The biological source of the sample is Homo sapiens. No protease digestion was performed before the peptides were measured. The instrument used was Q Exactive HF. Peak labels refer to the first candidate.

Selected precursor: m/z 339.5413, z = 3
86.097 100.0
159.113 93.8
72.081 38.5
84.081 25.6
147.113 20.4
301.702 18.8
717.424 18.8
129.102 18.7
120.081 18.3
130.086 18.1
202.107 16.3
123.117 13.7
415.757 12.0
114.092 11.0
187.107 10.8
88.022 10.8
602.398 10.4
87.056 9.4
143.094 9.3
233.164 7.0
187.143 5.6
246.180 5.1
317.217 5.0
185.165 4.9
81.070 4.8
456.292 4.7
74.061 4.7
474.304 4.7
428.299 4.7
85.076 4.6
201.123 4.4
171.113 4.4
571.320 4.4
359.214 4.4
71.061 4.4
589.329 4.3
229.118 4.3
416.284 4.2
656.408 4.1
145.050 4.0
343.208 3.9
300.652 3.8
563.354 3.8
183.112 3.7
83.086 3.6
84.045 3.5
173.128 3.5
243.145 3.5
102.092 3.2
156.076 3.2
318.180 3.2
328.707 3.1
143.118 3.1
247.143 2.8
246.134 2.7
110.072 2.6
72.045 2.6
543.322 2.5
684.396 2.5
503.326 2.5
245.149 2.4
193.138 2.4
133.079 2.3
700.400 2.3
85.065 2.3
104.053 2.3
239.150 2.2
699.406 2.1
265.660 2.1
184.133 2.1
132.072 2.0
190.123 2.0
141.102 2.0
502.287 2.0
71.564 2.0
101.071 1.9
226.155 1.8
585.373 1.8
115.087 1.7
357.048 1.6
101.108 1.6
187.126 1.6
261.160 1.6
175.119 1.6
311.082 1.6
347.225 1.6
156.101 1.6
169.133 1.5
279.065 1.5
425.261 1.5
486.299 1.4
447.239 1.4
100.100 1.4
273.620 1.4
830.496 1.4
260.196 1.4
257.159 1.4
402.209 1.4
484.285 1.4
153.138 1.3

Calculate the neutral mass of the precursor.
First m/z − 1.00728, then × 3: 1015.602 Da.

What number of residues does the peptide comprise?
9 residues long.

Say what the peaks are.
y1 (147.113); y1++ (74.061); y2 (260.196); y3 (347.225); y4 (503.326); y5 (602.398); y5++ (301.702); y6 (717.424); y6++ (359.214); y7++ (415.757); b2 (187.107); y1-H2O (129.102); y1-NH3 (130.086); y4-NH3 (486.299); y5-NH3 (585.373); y6-H2O (699.406); y6-NH3 (700.400); y8-H2O++ (456.292); a2 (159.113); int(SL-CO) (173.128); int(SL-H2O) (183.112); int(SL) (201.123); int(LD) (229.118); int(VRS) (343.208); int(LDVR) (484.285); imm(V) (72.081); imm(K-NH3) (84.081); imm(L/I) (86.097); imm(K) (101.108)

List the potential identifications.
SVLDVRSLK [0.99]

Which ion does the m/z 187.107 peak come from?
m/z 187.107, ion b2, the first 2 residues (SV), charge 1+.

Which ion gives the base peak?
The signal at m/z 86.097 is annotated imm(L/I): the immonium ion of leucine or isoleucine.